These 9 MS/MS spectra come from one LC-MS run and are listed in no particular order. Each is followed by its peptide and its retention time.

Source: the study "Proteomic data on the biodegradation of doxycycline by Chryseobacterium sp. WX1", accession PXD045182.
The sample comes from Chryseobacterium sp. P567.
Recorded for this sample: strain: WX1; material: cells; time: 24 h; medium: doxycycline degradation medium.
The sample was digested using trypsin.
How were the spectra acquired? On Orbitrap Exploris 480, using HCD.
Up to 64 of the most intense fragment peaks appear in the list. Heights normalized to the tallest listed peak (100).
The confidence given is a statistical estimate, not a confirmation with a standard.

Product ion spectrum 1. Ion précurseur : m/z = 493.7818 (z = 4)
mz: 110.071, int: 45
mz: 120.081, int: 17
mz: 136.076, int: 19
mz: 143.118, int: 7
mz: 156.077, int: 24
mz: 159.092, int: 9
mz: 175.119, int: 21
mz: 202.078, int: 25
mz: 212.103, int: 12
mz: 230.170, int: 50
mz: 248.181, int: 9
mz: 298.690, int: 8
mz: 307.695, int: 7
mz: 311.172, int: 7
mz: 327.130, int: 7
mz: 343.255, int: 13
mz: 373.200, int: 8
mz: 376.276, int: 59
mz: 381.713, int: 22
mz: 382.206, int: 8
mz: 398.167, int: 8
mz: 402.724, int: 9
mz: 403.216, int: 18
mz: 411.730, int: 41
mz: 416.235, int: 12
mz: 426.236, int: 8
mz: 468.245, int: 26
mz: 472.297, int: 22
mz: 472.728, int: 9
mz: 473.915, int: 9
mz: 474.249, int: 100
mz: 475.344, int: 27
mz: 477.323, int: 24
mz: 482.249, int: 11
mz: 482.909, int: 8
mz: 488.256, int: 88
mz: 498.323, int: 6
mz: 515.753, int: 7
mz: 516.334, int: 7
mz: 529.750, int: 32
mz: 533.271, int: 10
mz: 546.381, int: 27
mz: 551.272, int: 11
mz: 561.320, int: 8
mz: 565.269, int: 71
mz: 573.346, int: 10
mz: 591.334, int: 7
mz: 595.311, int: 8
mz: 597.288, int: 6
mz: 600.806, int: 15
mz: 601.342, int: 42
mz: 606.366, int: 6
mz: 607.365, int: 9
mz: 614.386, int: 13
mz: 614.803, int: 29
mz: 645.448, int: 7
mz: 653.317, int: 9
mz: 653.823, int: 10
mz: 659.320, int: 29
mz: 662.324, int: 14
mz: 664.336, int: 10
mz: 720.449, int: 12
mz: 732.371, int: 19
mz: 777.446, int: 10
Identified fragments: 376.276 (y1 +K[TMT6plex]), 475.344 (y2 +V), 546.381 (y3 +A), 645.448 (y4 +V), 595.311 (b3 +[TMT6plex]-SFM), 732.371 (b4 +H), 472.728 (b6^2 +PD), 529.750 (b7^2 +N), 565.269 (b8^2 +A), 614.803 (b9^2 +V), 664.336 (b10^2 +V), 327.130 (int. PDN), 398.167 (int. PDNA), 110.071 (imm. H), 120.081 (imm. F), 230.170 (cleaved tag)
Top candidate: [TMT6plex]-SFMHPDNAVVVAVK[TMT6plex] (confidence 0.99)
Recorded at 32.4 min

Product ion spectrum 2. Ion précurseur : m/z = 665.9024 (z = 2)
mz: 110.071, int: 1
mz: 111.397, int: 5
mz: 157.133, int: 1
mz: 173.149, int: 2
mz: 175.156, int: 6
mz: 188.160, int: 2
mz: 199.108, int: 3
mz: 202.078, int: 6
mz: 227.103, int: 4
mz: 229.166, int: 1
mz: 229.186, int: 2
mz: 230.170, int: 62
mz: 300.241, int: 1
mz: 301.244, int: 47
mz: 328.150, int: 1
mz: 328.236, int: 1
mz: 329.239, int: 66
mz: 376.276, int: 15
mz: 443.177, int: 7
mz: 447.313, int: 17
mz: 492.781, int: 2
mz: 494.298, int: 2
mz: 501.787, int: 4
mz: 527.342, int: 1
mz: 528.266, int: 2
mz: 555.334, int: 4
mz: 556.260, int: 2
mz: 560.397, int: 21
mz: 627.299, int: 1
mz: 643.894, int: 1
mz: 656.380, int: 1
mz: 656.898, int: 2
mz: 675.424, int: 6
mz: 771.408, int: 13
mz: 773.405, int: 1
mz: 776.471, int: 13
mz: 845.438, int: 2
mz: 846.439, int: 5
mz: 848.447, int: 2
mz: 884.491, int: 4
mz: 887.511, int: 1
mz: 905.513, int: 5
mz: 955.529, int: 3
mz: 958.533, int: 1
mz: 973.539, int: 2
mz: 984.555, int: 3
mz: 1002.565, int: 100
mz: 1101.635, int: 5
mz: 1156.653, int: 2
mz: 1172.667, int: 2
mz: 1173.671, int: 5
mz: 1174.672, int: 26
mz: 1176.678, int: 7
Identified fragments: 376.276 (y1 +K[TMT6plex]), 447.313 (y2 +A), 560.397 (y3 +I), 675.424 (y4 +D), 776.471 (y5 +T), 905.513 (y6 +E), 1002.565 (y7 +P), 501.787 (y7^2), 329.239 (b1 +[TMT6plex]-V), 555.334 (b3 +PE), 656.380 (b4 +T), 771.408 (b5 +D), 884.491 (b6 +I), 955.529 (b7 +A), 887.511 (y6-H2O), 984.555 (y7-H2O), 492.781 (y7-H2O^2), 301.244 (a1), 527.342 (a3), 656.898 (prec-H2O^2), 199.108 (int. PE-CO), 227.103 (int. PE), 328.150 (int. PET), 443.177 (int. PETD), 556.260 (int. PETDI), 627.299 (int. PETDIA), 230.170 (cleaved tag)
Top candidate: [TMT6plex]-VPETDIAK[TMT6plex] (confidence 0.99)
Recorded at 26.0 min

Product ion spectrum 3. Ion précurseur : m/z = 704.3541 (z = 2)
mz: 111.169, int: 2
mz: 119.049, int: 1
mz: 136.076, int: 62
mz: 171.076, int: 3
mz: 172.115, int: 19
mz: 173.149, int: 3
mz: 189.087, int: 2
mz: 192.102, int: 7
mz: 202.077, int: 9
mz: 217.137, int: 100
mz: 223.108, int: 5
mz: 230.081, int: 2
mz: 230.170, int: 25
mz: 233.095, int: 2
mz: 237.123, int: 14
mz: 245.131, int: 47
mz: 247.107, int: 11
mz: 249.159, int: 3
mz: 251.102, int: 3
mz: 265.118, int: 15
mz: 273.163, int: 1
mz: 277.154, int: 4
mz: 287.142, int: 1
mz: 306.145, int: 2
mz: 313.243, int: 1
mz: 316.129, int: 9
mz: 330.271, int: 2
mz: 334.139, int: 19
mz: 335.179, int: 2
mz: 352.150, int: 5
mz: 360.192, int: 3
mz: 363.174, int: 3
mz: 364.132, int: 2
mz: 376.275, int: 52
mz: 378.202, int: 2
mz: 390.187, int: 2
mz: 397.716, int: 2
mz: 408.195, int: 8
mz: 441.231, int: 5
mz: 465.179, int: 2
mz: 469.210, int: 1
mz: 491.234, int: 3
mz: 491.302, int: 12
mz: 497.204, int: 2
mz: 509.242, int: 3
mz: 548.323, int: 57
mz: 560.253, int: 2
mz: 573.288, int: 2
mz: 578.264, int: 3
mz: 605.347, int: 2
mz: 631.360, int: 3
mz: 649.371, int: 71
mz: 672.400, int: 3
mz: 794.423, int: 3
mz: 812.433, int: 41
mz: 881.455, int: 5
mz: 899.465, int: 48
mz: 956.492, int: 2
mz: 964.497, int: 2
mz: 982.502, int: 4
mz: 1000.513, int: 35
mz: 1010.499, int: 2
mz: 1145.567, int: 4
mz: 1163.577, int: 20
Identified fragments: 376.275 (y1 +K[TMT6plex]), 491.302 (y2 +D), 548.323 (y3 +G), 649.371 (y4 +T), 812.433 (y5 +Y), 899.465 (y6 +S), 1000.513 (y7 +T), 1163.577 (y8 +Y), 245.131 (b2 +MI), 408.195 (b3 +Y), 509.242 (b4 +T), 631.360 (y4-H2O), 794.423 (y5-H2O), 397.716 (y5-H2O^2), 881.455 (y6-H2O), 441.231 (y6-H2O^2), 982.502 (y7-H2O), 1145.567 (y8-H2O), 573.288 (y8-H2O^2), 390.187 (b3-H2O), 491.234 (b4-H2O), 578.264 (b5-H2O), 217.137 (a2), 171.076 (int. TS-H2O), 189.087 (int. TS), 223.108 (int. SY-CO), 237.123 (int. YT-CO), 247.107 (int. YT-H2O), 249.159 (int. IY-CO), 251.102 (int. SY), 265.118 (int. YT), 277.154 (int. IY), 334.139 (int. YTS-H2O), 352.150 (int. YTS), 360.192 (int. IYT-H2O), 378.202 (int. IYT), 136.076 (imm. Y), 230.170 (cleaved tag)
Top candidate: MIYTSYTGDK[TMT6plex] (confidence 0.99)
Recorded at 22.9 min

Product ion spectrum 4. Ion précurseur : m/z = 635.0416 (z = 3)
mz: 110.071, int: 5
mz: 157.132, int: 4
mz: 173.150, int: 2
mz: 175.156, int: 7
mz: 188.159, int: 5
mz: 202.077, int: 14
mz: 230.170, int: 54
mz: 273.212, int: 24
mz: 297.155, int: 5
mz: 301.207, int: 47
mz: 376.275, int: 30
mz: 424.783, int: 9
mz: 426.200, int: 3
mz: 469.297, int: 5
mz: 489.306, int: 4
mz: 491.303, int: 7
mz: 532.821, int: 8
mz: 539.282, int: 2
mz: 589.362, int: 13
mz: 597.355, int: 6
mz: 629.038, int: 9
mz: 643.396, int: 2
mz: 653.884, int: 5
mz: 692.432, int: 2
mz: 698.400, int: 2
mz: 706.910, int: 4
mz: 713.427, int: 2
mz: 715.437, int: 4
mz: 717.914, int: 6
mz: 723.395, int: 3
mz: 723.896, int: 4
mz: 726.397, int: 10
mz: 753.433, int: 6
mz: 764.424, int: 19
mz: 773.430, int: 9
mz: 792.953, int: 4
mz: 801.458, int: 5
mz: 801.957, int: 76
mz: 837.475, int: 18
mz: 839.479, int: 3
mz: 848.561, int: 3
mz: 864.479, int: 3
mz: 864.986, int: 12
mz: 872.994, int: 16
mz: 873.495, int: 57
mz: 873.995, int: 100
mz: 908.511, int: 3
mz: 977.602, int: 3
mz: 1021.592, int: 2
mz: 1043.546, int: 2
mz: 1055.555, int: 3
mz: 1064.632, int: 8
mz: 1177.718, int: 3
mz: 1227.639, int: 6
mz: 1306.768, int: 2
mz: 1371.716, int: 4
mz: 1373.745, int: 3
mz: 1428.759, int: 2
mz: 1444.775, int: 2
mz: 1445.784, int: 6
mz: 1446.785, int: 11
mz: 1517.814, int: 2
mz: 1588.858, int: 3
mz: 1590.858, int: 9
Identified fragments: 376.275 (y1 +K[TMT6plex]), 491.303 (y2 +D), 848.561 (y3 +K[TMT6plex]), 424.783 (y3^2), 977.602 (y4 +E), 489.306 (y4^2), 1064.632 (y5 +S), 532.821 (y5^2), 1177.718 (y6 +L), 589.362 (y6^2), 1306.768 (y7 +E), 653.884 (y7^2), 717.914 (y8^2 +Q), 753.433 (y9^2 +A), 801.957 (y10^2 +P), 301.207 (b1 +[TMT6plex]-A), 469.297 (b3 +PA), 597.355 (b4 +Q), 726.397 (b5 +E), 839.479 (b6 +L), 1055.555 (b8 +SE), 706.910 (b9^2 +K[TMT6plex]), 764.424 (b10^2 +D), 792.953 (y10-H2O^2), 908.511 (b7-H2O), 698.400 (b9-NH3^2), 273.212 (a1), 629.038 (prec-H2O^3), 297.155 (int. PAQ), 426.200 (int. PAQE), 539.282 (int. PAQEL), 230.170 (cleaved tag)
Top candidate: [TMT6plex]-APAQELSEK[TMT6plex]DK[TMT6plex] (confidence 0.99)
Recorded at 22.9 min

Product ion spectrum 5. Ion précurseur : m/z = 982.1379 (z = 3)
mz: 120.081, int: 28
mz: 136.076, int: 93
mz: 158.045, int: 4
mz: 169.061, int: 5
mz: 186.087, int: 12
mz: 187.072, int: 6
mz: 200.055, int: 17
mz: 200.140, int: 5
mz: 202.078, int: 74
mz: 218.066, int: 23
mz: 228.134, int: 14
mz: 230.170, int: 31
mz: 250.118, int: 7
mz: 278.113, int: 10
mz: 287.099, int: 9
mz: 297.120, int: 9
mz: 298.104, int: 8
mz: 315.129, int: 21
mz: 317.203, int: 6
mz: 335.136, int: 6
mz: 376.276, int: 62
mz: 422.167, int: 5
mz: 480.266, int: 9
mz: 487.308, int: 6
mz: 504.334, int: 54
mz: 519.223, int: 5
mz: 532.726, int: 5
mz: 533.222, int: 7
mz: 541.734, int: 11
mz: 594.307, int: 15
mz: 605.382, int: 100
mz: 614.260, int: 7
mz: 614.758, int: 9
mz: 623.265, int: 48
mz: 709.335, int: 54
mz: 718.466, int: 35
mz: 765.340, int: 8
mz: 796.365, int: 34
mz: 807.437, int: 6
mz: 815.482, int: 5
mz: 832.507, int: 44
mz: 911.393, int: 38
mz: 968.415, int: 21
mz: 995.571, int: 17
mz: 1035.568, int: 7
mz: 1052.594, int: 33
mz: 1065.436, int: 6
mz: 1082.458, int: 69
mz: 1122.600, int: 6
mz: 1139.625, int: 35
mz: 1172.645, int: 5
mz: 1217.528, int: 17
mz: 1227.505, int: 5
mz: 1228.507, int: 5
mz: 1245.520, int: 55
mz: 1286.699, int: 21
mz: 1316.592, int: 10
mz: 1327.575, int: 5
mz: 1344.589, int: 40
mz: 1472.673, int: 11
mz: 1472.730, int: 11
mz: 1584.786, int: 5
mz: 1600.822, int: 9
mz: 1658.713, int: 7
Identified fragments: 376.276 (y1 +K[TMT6plex]), 504.334 (y2 +Q), 605.382 (y3 +T), 718.466 (y4 +L), 832.507 (y5 +N), 995.571 (y6 +Y), 1052.594 (y7 +G), 1139.625 (y8 +S), 1286.699 (y9 +F), 1600.822 (y12 +QGE), 317.203 (b1 +[TMT6plex]-S), 480.266 (b2 +Y), 594.307 (b3 +N), 709.335 (b4 +D), 796.365 (b5 +S), 911.393 (b6 +N[Deamidated]), 968.415 (b7 +G), 1082.458 (b8 +N), 1245.520 (b9 +Y), 1344.589 (b10 +V), 1658.713 (b13 +QGE), 487.308 (y2-NH3), 815.482 (y5-NH3), 1035.568 (y7-NH3), 1122.600 (y8-NH3), 1065.436 (b8-NH3), 1227.505 (b9-H2O), 1327.575 (b10-NH3), 1217.528 (a9), 1316.592 (a10), 169.061 (int. GE-H2O), 186.087 (int. QG), 187.072 (int. GE), 200.140 (int. VQ-CO), 228.134 (int. VQ), 250.118 (int. YN-CO), 278.113 (int. YN), 287.099 (int. N[Deamidated]GN), 297.120 (int. QGE-H2O), 315.129 (int. QGE), 335.136 (int. GNY), 422.167 (int. SGYN), 120.081 (imm. F), 136.076 (imm. Y), 230.170 (cleaved tag), 1228.507 (b9-H2O isotope)
Top candidate: [TMT6plex]-SYNDSN[Deamidated]GNYVQGEFSGYNLTQK[TMT6plex] (confidence 0.99)
Recorded at 33.5 min

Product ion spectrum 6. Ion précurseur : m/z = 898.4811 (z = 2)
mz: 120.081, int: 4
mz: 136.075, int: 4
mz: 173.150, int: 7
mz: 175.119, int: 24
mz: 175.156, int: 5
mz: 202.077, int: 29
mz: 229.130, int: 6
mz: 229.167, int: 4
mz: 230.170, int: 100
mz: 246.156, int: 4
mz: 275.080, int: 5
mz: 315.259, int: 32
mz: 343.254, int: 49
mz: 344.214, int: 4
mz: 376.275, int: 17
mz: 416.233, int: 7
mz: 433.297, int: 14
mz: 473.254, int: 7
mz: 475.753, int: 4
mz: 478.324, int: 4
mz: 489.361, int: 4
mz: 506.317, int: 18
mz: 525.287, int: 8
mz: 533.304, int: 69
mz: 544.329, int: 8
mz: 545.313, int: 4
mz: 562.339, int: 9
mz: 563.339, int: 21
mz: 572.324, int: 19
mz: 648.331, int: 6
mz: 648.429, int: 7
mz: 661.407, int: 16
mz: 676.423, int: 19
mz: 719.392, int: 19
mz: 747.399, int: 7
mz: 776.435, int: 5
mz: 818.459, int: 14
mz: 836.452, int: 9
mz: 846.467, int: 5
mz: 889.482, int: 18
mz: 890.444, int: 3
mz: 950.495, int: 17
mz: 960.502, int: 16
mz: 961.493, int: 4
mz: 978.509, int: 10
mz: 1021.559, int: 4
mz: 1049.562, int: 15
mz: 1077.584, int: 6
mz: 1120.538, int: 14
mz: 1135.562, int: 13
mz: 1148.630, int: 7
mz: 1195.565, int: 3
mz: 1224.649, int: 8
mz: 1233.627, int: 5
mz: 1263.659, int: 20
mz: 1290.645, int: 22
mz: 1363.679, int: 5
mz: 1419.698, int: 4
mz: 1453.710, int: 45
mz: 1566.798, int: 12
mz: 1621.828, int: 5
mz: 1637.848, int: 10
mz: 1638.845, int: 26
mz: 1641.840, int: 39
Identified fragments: 175.119 (y1 +R), 246.156 (y2 +A), 533.304 (y5 +SSI), 648.331 (y6 +D), 747.399 (y7 +V), 846.467 (y8 +V), 960.502 (y9 +N), 1120.538 (y10 +C[Carbamidomethyl]), 1233.627 (y11 +I), 1290.645 (y12 +G), 1453.710 (y13 +Y), 343.254 (b1 +[TMT6plex]-I), 506.317 (b2 +Y), 563.339 (b3 +G), 676.423 (b4 +I), 836.452 (b5 +C[Carbamidomethyl]), 950.495 (b6 +N), 1049.562 (b7 +V), 1148.630 (b8 +V), 1263.659 (b9 +D), 229.130 (y2-NH3), 315.259 (a1), 478.324 (a2), 648.429 (a4), 889.482 (prec-H2O^2), 275.080 (int. C[Carbamidomethyl]N), 136.075 (imm. Y), 230.170 (cleaved tag)
Top candidate: [TMT6plex]-IYGIC[Carbamidomethyl]NVVDSSIAR (confidence 0.99)
Recorded at 37.1 min

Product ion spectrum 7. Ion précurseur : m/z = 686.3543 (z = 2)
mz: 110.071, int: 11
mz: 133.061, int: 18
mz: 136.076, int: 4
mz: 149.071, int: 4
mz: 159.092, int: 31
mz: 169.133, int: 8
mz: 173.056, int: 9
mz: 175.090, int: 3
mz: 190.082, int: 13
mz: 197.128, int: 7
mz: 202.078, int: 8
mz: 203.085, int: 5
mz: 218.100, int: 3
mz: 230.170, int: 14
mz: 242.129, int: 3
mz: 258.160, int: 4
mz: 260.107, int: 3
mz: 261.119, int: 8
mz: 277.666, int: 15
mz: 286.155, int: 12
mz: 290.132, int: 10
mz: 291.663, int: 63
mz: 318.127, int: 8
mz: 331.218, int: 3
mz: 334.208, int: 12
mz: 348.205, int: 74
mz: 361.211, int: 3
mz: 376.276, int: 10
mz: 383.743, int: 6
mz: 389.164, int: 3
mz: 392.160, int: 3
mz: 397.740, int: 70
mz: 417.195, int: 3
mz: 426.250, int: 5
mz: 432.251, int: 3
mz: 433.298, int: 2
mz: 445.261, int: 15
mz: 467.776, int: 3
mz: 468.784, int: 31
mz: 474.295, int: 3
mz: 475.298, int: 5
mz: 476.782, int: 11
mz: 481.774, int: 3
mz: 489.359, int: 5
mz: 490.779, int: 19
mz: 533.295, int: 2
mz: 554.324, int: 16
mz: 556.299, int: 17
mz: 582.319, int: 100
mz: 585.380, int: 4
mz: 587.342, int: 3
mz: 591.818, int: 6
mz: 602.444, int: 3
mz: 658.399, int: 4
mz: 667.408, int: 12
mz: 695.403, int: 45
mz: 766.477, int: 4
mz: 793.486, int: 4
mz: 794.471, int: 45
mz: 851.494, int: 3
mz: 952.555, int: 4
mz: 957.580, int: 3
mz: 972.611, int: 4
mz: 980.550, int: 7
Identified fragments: 133.061 (y1 +N), 190.082 (y2 +G), 261.119 (y3 +A), 392.160 (y4 +M), 331.218 (b1 +[TMT6plex]-T), 445.261 (b2 +N), 582.319 (b3 +H), 695.403 (b4 +I), 794.471 (b5 +V), 397.740 (b5^2), 980.550 (b6 +W), 490.779 (b6^2), 556.299 (b7^2 +M), 591.818 (b8^2 +A), 173.056 (y2-NH3), 481.774 (b6-H2O^2), 554.324 (a3), 667.408 (a4), 766.477 (a5), 952.555 (a6), 175.090 (int. MA-CO), 203.085 (int. MA), 258.160 (int. VW-CO), 260.107 (int. MAG), 286.155 (int. VW), 290.132 (int. WM-CO), 318.127 (int. WM), 389.164 (int. WMA), 417.195 (int. VWM), 110.071 (imm. H), 159.092 (imm. W), 230.170 (cleaved tag)
Top candidate: [TMT6plex]-TNHIVWMAGN (confidence 0.99)
Recorded at 29.7 min

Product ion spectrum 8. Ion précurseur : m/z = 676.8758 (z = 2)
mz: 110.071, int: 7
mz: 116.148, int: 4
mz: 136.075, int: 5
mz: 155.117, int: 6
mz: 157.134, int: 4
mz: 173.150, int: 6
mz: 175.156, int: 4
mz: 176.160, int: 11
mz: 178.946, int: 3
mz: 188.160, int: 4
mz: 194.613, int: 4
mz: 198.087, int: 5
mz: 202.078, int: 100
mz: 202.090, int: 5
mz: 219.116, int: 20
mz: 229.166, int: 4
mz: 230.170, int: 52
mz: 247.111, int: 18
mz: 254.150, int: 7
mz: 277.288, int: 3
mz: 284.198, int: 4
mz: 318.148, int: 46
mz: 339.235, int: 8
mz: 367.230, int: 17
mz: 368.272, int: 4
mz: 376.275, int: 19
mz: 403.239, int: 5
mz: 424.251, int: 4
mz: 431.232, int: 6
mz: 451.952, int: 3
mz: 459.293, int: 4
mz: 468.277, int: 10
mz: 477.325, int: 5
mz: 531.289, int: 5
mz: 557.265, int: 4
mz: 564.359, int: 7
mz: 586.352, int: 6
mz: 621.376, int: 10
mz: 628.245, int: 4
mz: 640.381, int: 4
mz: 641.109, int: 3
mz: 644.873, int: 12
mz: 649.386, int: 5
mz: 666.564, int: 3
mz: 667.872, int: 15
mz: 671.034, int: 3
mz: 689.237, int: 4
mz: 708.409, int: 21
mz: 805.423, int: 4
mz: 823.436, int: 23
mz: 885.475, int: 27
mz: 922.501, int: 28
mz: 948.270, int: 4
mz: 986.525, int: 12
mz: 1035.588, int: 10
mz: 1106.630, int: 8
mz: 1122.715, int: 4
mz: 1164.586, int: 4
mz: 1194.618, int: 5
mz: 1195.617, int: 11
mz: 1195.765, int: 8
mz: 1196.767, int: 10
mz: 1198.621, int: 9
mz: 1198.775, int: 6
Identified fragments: 376.275 (y1 +K[TMT6plex]), 477.325 (y2 +T), 564.359 (y3 +S), 621.376 (y4 +G), 708.409 (y5 +S), 823.436 (y6 +D), 922.501 (y7 +V), 1035.588 (y8 +I), 1106.630 (y9 +A), 247.111 (b2 +M[Oxidation]V), 318.148 (b3 +A), 431.232 (b4 +I), 805.423 (y6-H2O), 254.150 (b3-CH4SO), 219.116 (a2), 403.239 (a4), 644.873 (prec-CH4SO^2), 284.198 (int. VAI), 230.170 (cleaved tag)
Top candidate: M[Oxidation]VAIVDSGSTK[TMT6plex] (confidence 0.90)
Recorded at 18.6 min

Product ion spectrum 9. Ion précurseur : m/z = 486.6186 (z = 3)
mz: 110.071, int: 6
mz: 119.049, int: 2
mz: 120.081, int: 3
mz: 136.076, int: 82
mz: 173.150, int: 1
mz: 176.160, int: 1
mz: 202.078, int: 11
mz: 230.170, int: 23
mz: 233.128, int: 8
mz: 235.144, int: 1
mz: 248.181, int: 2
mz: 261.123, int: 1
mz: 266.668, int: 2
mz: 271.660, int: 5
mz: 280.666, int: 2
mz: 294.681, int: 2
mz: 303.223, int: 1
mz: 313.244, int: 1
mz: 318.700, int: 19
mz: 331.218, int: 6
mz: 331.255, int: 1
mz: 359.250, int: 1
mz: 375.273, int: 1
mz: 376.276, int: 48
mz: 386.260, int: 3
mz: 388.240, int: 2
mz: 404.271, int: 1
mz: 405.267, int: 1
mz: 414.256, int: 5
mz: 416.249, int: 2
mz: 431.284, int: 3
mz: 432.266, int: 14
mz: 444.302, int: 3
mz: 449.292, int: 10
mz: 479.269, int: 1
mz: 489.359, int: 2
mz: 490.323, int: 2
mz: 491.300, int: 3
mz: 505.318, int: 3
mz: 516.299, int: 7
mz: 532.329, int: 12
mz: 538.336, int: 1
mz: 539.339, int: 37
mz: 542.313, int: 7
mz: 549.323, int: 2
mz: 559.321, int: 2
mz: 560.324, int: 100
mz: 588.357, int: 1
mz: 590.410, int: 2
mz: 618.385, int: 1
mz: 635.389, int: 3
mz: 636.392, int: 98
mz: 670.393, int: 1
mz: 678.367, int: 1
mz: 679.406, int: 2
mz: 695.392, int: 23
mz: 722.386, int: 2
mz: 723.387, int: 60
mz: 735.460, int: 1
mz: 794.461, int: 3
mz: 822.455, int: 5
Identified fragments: 376.276 (y1 +K[TMT6plex]), 539.339 (y2 +Y), 636.392 (y3 +P), 318.700 (y3^2), 735.460 (y4 +V), 331.218 (b1 +[TMT6plex]-T), 432.266 (b2 +T), 560.324 (b3 +Q), 723.387 (b4 +Y), 822.455 (b5 +V), 359.250 (y1-NH3), 618.385 (y3-H2O), 414.256 (b2-H2O), 542.313 (b3-H2O), 303.223 (a1), 404.271 (a2), 532.329 (a3), 695.392 (a4), 794.461 (a5), 233.128 (int. PY-CO), 261.123 (int. PY), 136.076 (imm. Y), 230.170 (cleaved tag)
Top candidate: [TMT6plex]-TTQYVPYK[TMT6plex] (confidence 0.99)
Recorded at 25.9 min